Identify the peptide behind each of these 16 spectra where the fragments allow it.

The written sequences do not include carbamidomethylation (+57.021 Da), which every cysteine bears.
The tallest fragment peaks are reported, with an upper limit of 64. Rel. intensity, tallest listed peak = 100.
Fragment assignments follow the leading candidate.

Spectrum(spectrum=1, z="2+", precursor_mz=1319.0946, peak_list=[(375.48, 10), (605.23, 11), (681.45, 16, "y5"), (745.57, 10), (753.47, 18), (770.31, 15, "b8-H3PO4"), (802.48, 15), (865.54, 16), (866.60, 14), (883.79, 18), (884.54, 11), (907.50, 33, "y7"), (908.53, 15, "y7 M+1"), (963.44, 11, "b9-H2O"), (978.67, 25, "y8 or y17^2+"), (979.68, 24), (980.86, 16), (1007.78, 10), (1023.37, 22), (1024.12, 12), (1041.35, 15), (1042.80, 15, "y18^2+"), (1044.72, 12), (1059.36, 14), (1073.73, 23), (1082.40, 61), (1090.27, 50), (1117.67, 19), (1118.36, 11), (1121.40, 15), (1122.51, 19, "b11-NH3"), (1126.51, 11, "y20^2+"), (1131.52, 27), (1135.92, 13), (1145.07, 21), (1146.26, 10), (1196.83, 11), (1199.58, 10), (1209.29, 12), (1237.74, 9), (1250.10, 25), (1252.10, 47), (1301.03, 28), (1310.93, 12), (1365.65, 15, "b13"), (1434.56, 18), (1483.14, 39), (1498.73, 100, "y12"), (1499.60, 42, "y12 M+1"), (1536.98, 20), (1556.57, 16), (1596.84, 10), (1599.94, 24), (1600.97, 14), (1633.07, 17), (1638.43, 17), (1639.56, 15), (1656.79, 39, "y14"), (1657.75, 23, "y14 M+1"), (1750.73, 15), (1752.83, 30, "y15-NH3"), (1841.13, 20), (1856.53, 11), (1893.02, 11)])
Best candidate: GFT(ph)APQSVLGTPEFM(ox)APELYEEK, possible, 60% / GFTAPQS(ph)VLGTPEFM(ox)APELYEEK, unlikely, 30%
These differ only in where the modification sits.

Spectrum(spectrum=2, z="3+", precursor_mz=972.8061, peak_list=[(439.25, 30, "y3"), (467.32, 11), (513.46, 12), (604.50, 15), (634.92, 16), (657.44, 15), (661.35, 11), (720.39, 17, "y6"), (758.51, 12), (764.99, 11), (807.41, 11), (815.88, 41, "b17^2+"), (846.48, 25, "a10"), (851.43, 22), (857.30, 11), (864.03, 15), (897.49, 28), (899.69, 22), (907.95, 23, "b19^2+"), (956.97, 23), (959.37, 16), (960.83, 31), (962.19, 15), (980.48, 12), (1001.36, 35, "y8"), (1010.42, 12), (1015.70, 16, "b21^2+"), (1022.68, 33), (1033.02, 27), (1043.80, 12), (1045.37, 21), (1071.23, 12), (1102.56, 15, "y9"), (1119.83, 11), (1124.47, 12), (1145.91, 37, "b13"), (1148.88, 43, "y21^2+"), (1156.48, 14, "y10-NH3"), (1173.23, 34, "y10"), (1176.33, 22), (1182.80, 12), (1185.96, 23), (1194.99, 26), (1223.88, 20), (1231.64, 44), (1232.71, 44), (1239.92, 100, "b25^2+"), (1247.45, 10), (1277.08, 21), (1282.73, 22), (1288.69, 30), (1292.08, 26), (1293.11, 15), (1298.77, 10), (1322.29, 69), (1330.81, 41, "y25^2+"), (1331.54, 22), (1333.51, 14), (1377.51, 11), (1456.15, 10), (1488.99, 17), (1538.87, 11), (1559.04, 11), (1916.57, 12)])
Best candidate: NAAPVPAPGVLSAM(ox)PQLIATNS(ph)PLAS(ph)PR, probable, 85%
Chemical formula: C121H204N34O43P2S
Theoretical neutral mass: 2915.4017 Da
Precursor mass error: -1.8 ppm
Bonds covered: 10 of 27
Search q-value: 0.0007

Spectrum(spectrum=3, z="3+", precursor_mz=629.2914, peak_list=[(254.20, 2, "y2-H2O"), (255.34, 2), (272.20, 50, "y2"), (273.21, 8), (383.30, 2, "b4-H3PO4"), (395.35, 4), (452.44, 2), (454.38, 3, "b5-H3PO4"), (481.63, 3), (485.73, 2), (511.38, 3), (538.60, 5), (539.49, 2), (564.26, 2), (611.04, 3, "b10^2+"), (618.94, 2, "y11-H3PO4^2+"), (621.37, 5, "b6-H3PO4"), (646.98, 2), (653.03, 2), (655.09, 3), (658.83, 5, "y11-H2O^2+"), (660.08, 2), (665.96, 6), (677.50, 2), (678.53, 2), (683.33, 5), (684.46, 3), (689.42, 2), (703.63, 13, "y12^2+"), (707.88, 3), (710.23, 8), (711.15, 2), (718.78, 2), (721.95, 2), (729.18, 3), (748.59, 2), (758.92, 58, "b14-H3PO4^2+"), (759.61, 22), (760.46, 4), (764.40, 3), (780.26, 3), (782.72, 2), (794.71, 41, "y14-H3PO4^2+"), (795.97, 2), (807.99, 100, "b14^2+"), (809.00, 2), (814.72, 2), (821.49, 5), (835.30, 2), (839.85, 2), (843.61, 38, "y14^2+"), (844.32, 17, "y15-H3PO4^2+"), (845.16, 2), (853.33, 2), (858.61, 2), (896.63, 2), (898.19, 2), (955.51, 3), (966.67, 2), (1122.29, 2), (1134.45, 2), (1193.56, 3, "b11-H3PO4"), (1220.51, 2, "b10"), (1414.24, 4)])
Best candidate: TVS(ph)LAS(ph)FQLLAAHDPR, probable, 95%
Chemical formula: C77H126N22O29P2
Theoretical neutral mass: 1884.8536 Da
Precursor mass error: -0.7 ppm
Bonds covered: 4 of 15
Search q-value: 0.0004

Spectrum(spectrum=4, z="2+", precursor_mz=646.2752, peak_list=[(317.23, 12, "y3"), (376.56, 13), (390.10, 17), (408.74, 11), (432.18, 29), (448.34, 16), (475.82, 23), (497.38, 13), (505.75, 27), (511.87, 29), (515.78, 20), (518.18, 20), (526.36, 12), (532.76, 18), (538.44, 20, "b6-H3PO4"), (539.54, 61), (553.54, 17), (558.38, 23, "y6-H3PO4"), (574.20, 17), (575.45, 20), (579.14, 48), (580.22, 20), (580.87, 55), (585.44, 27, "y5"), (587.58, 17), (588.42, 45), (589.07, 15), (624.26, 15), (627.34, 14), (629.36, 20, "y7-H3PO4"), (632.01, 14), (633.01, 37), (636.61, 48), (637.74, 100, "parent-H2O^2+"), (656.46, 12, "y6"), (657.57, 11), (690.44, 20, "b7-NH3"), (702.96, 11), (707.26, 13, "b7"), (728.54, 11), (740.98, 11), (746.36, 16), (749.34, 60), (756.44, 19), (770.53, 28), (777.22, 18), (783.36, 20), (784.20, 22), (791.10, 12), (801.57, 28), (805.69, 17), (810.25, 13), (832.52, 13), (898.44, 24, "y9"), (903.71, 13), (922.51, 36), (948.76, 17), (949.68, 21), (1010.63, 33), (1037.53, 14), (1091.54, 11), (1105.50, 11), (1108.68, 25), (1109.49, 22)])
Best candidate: LS(ph)LNGAAS(ph)TAAR, possible, 55% / LS(ph)LNGAAST(ph)AAR, possible, 45%
These differ only in where the modification sits.

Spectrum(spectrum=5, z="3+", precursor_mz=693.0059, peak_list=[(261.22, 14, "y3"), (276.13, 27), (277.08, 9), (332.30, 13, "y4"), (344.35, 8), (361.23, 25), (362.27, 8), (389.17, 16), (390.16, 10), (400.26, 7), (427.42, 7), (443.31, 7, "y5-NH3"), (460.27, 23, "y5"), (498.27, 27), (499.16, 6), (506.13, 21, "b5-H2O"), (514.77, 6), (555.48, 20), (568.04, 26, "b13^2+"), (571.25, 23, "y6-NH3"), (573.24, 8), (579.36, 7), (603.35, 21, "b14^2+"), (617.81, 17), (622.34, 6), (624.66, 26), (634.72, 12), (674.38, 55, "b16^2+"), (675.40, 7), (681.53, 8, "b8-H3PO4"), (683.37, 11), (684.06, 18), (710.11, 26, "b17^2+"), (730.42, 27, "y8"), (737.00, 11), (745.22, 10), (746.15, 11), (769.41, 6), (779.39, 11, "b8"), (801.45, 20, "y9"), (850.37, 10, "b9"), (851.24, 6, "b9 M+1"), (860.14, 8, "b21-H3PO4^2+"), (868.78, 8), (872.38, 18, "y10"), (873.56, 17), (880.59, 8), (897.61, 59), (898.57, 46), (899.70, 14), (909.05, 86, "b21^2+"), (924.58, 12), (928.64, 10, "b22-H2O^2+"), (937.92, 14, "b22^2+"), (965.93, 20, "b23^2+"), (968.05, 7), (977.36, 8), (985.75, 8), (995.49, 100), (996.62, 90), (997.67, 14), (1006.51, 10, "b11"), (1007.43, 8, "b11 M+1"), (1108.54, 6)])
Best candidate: S(ph)PSTAAAIAGVGAAAAAAQQAGGK, likely, 70% / SPS(ph)TAAAIAGVGAAAAAAQQAGGK, unlikely, 15% / SPST(ph)AAAIAGVGAAAAAAQQAGGK, unlikely, 5%
These differ only in where the modification sits.

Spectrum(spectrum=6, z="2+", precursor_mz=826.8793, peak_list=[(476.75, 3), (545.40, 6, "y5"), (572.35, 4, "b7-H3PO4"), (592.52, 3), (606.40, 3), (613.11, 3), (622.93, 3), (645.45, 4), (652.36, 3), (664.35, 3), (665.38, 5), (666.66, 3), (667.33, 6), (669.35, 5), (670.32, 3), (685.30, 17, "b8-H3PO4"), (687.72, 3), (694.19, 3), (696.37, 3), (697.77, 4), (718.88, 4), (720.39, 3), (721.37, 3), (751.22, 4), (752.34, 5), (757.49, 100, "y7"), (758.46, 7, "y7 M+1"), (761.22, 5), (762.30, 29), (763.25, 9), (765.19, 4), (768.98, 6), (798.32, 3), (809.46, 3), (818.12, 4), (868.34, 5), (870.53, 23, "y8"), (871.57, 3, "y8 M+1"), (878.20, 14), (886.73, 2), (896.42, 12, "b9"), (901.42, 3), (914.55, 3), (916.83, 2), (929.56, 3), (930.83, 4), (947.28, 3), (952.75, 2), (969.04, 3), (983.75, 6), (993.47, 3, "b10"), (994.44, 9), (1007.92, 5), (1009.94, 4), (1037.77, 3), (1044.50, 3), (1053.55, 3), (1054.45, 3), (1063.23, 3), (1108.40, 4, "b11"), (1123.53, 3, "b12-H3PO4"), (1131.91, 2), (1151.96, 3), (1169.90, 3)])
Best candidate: GSDGS(ph)GELLPDLGSLR, possible, 50% / GS(ph)DGSGELLPDLGSLR, possible, 45%
These differ only in where the modification sits.

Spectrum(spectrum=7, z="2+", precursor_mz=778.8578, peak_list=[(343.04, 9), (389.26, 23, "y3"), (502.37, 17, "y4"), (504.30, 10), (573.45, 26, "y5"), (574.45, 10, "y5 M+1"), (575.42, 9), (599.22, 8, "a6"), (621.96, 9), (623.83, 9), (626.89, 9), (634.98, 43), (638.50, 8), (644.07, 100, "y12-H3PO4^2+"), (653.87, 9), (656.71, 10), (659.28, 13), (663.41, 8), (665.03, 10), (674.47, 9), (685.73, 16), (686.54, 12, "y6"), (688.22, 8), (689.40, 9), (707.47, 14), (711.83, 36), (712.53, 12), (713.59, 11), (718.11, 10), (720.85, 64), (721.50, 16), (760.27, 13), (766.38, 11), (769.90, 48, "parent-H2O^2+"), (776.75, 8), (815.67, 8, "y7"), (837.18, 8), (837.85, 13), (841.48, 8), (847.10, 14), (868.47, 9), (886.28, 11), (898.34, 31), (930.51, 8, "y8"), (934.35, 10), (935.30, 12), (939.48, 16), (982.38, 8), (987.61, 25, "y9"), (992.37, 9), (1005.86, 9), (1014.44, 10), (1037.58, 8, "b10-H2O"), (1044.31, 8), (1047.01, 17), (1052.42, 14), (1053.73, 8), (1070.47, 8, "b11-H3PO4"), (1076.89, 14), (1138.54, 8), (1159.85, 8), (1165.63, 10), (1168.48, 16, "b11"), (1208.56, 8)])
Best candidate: ATS(ph)TEGDEIALLEK, possible, 45% / AT(ph)STEGDEIALLEK, unlikely, 30% / ATST(ph)EGDEIALLEK, unlikely, 20%
These differ only in where the modification sits.

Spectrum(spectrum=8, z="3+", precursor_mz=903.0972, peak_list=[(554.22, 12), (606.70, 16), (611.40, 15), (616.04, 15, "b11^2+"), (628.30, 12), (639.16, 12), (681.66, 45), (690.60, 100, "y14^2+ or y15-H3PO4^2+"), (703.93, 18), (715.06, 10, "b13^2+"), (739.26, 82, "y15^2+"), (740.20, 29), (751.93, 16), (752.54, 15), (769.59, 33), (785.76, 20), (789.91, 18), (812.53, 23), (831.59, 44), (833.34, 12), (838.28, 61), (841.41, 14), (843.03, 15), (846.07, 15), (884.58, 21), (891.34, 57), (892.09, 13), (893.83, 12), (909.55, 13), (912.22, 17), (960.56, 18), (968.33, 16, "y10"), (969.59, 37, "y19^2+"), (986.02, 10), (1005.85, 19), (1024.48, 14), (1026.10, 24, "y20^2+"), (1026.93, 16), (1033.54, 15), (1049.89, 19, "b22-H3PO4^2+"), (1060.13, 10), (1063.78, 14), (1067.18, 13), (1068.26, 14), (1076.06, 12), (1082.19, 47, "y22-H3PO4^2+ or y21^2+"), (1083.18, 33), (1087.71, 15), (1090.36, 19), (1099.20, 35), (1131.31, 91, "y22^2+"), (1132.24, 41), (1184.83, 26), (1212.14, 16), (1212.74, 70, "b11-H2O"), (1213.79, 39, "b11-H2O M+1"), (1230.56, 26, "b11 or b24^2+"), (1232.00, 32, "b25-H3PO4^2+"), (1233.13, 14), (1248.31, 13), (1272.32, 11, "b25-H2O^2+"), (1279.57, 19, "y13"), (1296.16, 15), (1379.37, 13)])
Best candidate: ELGM(ox)PLLHPLLPTGSS(ph)TGGGALS(ph)PTK, unlikely, 35% / ELGM(ox)PLLHPLLPTGS(ph)STGGGALS(ph)PTK, unlikely, 30% / ELGM(ox)PLLHPLLPTGSST(ph)GGGALS(ph)PTK, unlikely, 10% / ELGM(ox)PLLHPLLPT(ph)GSSTGGGALS(ph)PTK, unlikely, 5%
These differ only in where the modification sits.

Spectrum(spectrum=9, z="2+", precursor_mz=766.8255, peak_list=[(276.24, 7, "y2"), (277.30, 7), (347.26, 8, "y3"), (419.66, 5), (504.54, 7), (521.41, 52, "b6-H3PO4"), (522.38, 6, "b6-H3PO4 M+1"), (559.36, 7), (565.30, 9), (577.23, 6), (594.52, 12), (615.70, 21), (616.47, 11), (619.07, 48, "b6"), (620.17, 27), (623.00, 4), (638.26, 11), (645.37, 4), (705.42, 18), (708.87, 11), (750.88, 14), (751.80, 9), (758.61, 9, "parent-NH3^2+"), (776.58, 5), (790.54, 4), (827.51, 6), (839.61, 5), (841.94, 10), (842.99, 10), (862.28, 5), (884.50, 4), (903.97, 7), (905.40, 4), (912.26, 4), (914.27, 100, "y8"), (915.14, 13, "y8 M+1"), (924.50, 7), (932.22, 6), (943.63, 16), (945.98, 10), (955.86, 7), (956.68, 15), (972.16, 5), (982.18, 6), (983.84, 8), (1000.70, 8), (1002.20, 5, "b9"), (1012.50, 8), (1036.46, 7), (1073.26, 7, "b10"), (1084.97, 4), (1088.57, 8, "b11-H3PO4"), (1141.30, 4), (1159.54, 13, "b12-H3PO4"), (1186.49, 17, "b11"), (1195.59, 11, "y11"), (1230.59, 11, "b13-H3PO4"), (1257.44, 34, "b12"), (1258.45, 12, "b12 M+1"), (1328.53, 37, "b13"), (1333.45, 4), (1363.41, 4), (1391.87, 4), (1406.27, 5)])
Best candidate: GIS(ph)PAISS(ph)EALAAW, likely, 80% / GIS(ph)PAIS(ph)SEALAAW, unlikely, 10%
These differ only in where the modification sits.

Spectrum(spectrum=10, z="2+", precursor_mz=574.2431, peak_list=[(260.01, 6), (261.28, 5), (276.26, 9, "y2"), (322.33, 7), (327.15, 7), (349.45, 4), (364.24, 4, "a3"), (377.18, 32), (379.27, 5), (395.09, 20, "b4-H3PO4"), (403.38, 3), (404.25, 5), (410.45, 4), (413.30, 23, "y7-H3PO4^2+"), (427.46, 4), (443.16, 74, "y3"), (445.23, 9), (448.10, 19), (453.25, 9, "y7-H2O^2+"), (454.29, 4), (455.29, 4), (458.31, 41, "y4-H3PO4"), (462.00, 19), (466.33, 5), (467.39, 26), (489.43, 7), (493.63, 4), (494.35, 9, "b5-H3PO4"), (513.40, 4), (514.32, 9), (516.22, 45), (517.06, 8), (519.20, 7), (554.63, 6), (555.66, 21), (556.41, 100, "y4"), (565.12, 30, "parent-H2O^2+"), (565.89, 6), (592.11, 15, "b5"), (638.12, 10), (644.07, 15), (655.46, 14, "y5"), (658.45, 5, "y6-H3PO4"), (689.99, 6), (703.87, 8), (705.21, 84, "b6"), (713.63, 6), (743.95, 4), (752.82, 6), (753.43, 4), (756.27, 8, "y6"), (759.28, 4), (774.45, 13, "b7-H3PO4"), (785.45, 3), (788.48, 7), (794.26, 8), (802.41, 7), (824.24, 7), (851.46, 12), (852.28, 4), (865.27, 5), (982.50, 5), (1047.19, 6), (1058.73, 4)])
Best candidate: (pyro)-QLS(ph)TVLS(ph)TR, likely, 75% / (pyro)-QLS(ph)TVLST(ph)R, unlikely, 20%
These differ only in where the modification sits.

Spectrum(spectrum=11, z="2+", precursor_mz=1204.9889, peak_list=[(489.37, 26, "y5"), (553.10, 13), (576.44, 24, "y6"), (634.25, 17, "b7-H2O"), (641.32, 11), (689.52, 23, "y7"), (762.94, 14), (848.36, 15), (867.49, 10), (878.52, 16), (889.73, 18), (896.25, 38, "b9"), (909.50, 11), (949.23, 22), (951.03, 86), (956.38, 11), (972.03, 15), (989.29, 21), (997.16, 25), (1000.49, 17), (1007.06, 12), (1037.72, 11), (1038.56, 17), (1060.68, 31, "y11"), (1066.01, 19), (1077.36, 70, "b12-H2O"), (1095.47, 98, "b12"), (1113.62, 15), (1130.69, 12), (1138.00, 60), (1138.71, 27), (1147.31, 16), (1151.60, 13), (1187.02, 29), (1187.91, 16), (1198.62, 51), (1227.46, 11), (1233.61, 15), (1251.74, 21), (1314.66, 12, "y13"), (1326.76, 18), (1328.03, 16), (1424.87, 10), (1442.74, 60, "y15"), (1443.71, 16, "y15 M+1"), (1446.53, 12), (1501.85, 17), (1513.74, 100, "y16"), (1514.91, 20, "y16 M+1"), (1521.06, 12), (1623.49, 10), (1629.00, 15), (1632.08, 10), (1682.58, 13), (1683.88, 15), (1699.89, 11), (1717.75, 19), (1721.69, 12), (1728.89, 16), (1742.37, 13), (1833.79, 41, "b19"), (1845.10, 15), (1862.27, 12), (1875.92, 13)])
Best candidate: YGGDGDSEDAGASS(ph)GDQALSATAVK, likely, 70% / YGGDGDSEDAGAS(ph)SGDQALSATAVK, unlikely, 25%
These differ only in where the modification sits.

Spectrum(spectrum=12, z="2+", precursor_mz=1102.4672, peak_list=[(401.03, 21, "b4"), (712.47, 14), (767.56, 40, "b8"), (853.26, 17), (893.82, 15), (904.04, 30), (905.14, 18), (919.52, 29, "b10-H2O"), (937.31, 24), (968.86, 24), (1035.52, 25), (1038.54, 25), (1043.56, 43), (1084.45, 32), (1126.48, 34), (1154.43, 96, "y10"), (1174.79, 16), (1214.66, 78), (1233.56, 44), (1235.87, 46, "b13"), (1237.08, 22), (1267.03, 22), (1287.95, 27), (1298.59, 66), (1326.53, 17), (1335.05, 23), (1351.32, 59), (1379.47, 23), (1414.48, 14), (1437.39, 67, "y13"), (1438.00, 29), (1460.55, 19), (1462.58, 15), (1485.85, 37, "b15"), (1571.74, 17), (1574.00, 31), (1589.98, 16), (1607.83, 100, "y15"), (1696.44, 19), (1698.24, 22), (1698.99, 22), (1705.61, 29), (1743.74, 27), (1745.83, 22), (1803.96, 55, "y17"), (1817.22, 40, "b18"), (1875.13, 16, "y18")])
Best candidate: AEEAPVGLGLLGQYSSDES(ph)DS, possible, 45% / AEEAPVGLGLLGQYSS(ph)DESDS, unlikely, 20% / AEEAPVGLGLLGQYS(ph)SDESDS, unlikely, 15% / AEEAPVGLGLLGQY(ph)SSDESDS, unlikely, 10%
These differ only in where the modification sits.

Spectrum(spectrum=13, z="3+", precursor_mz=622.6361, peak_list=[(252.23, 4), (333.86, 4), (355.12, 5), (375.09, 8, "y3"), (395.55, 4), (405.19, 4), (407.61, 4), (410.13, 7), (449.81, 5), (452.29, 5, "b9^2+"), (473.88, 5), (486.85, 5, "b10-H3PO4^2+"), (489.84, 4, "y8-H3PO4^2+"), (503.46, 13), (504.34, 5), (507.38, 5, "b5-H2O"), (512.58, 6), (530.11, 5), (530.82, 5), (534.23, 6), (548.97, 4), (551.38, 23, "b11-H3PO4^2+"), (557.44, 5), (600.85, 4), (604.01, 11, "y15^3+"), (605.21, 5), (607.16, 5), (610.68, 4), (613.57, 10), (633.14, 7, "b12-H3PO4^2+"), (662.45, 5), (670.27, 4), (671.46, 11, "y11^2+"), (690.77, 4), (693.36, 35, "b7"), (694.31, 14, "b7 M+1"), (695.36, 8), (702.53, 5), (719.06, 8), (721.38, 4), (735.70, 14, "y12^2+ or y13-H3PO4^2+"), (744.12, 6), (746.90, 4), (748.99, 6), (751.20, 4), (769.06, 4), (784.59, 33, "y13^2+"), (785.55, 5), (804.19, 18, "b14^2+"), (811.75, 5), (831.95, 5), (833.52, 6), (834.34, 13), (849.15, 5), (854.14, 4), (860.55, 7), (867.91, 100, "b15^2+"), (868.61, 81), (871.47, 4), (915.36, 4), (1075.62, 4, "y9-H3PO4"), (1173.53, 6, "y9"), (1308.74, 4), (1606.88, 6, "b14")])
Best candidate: GLKPEPAPLS(ph)EYEDKL, confident, 98%
Chemical formula: C81H129N18O30P
Theoretical neutral mass: 1864.8860 Da
Precursor mass error: +0.3 ppm
Bonds covered: 8 of 15
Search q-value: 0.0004

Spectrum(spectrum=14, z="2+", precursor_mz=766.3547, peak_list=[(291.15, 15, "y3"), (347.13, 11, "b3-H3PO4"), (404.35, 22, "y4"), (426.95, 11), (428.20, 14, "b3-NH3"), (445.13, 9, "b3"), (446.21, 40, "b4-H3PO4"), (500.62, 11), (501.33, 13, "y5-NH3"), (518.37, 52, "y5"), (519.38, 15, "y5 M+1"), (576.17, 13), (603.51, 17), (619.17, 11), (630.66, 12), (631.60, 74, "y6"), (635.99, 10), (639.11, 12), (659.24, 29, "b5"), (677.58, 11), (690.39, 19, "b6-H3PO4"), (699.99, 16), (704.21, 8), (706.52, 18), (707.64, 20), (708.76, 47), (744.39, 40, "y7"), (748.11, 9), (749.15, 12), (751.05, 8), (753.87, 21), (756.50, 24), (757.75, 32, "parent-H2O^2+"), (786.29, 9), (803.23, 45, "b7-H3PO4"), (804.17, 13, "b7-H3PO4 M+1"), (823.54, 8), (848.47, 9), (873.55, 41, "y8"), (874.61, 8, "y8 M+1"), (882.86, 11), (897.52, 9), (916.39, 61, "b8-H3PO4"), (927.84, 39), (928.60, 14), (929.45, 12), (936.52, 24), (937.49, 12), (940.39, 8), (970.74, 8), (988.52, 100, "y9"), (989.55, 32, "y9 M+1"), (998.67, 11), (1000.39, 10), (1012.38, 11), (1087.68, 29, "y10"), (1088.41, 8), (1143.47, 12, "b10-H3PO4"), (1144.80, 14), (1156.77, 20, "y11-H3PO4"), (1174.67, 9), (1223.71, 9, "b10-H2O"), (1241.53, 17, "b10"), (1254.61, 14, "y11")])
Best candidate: YNS(ph)VDELLNLGSK, confident, 99%
Chemical formula: C63H103N16O26P
Theoretical neutral mass: 1530.6967 Da
Precursor mass error: -1.2 ppm
Bonds covered: 9 of 12
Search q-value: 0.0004

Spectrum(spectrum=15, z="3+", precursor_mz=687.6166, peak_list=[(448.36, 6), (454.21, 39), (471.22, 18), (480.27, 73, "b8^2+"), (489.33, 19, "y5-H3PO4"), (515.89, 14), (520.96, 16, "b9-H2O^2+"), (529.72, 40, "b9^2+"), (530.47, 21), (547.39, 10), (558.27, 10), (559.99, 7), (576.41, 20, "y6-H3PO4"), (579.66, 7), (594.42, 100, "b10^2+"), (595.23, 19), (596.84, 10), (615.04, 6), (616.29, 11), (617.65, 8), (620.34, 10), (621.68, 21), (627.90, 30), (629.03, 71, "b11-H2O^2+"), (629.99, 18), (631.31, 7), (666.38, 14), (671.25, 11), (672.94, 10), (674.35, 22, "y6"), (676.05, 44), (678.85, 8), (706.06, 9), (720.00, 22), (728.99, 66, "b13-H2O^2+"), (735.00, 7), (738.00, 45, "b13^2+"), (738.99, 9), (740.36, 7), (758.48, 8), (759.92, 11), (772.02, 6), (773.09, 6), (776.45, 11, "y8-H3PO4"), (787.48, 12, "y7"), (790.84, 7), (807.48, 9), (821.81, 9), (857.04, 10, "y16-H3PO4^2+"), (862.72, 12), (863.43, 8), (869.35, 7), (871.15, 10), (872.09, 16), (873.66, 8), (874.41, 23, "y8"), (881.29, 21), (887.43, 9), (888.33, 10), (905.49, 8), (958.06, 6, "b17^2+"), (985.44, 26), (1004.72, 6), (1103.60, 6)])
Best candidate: (ac)-AHAHHTM(ox)DVESLSSS(ph)EGK, possible, 45% / (ac)-AHAHHTM(ox)DVESLSS(ph)SEGK, unlikely, 35% / (ac)-AHAHHTM(ox)DVESLS(ph)SSEGK, unlikely, 15%
These differ only in where the modification sits.

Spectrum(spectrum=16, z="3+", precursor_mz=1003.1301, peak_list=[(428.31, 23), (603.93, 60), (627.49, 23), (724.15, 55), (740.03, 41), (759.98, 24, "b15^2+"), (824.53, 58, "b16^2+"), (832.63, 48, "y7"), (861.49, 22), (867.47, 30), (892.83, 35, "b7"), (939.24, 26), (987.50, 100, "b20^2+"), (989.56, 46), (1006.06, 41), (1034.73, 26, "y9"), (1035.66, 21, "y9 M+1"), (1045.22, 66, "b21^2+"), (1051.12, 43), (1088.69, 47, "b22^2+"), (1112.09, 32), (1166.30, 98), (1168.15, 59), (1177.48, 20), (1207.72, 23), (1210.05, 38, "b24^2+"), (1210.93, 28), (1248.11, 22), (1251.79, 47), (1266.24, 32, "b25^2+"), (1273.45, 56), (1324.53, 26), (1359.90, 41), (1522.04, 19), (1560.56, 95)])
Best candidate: RLLS(ph)VDQEGGGPSAAELAAADSELLDDDL, possible, 50% / RLLSVDQEGGGPS(ph)AAELAAADSELLDDDL, possible, 40%
These differ only in where the modification sits.

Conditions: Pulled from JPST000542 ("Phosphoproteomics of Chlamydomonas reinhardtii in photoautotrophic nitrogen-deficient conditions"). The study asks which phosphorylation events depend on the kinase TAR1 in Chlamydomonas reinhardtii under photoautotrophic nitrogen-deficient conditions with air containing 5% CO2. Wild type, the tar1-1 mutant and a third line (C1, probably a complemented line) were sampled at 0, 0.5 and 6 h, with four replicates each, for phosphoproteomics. Protease used: trypsin. The measurements were made on LTQ Orbitrap. Fragments were measured at unit resolution, so match them within 0.5 m/z.